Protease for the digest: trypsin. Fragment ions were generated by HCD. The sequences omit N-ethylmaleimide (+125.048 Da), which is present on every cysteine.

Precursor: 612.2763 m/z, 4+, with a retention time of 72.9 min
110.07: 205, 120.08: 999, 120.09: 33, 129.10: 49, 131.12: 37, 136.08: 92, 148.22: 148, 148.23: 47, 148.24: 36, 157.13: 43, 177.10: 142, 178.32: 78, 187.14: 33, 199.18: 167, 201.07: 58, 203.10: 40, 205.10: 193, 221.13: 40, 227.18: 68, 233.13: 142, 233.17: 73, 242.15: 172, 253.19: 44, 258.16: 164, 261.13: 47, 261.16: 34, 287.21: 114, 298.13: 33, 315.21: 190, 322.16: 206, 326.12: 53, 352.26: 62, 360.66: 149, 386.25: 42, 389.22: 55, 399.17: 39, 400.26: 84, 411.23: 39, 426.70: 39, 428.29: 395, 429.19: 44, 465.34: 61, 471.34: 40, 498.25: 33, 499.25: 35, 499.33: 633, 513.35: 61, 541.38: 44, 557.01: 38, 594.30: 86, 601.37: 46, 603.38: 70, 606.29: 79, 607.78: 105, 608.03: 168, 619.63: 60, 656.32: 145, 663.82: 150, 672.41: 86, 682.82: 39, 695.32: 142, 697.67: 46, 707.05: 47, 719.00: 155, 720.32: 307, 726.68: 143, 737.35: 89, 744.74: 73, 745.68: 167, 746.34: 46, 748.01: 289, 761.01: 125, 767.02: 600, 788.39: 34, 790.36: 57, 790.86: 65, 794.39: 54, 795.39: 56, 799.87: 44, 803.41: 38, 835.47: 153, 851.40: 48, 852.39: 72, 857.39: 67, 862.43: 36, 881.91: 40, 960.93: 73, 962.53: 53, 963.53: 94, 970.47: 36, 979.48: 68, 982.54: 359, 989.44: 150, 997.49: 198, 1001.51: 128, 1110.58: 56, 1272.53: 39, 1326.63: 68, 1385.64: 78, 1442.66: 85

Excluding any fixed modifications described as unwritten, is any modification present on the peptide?
Yes, report oxidation on M18.

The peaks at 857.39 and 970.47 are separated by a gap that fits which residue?
The two peaks differ by 113.08; this matches leucine or isoleucine (L/I), residue mass 113.08.

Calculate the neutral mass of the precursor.
Mass (neutral) 2445.076 Da, computed as (m/z − 1.00728) × 4.

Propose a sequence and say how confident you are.
FGSACTRPGCVFLHPWDM[Oxidation]R, probability 99%

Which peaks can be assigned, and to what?
110.07 -> immonium H; 120.08 -> immonium F; 177.10 -> a2; 205.10 -> b2; 258.16 -> y2-64; 322.16 -> y2; 360.66 -> y5^2; 399.17 -> internal PWD; 429.19 -> y6^2; 607.78 -> precursor-18^4; 608.03 -> precursor-17^4; 656.32 -> y5-64; 695.32 -> y15^3; 719.00 -> y16^3; 720.32 -> y5; 748.01 -> y17^3; 767.02 -> y18^3; 790.86 -> y12-18^2; 799.87 -> y12^2; 857.39 -> y6; 970.47 -> y7

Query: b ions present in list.
b2.

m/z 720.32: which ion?
Peak m/z 720.32 -> y5: the last 5 residues (PWDMR), charge 1+.